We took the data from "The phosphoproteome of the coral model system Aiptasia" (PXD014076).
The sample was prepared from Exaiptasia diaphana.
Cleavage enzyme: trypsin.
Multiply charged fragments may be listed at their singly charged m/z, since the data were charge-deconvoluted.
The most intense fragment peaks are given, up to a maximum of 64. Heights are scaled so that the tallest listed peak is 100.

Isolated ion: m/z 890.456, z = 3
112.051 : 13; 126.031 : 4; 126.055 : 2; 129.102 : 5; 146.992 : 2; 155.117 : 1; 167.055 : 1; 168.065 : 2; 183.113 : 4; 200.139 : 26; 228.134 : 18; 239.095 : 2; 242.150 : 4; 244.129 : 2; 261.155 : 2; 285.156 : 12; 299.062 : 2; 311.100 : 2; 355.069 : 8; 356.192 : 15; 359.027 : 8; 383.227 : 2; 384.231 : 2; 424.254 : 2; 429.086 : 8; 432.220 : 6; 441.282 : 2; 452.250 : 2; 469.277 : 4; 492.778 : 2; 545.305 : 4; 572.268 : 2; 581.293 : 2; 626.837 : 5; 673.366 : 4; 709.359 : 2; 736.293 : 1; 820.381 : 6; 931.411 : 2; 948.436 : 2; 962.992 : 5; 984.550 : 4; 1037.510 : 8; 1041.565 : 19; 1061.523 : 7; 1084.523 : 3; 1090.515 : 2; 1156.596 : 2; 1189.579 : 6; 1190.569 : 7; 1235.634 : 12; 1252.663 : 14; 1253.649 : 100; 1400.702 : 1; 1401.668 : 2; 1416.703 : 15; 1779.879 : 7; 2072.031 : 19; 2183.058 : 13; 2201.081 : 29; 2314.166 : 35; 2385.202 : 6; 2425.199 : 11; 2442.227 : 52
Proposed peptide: NLGALQ[Deamidated]FTNDDKVPNGPTLQIGNNK
Match confidence: 0.80
Other candidates: NLGALQFTNDDKVPN[Deamidated]GPTLQIGNNK (confidence 0.15)
Localization is not certain.
Fragment assignments under the best match:
2442.23,y23
2314.17,y21
2201.08,y20
200.14,a2
2072.03,y19
1041.57,y10
228.13,b2
356.19,b4
1252.66,y12
2183.06,y20-H2O
285.16,b3
1235.63,y12-NH3
2425.20,y23-NH3
432.22,y4
2385.20,y22
626.84,y12 2+
962.99,y18 2+
129.10,y1-H2O
469.28,b5
673.37,y6
545.31,y5
242.15,internal LQ
984.55,y9
452.25,b5-NH3
492.78,y9 2+
581.29,b6-NH3
244.13,y2-NH3
261.16,y2
441.28,a5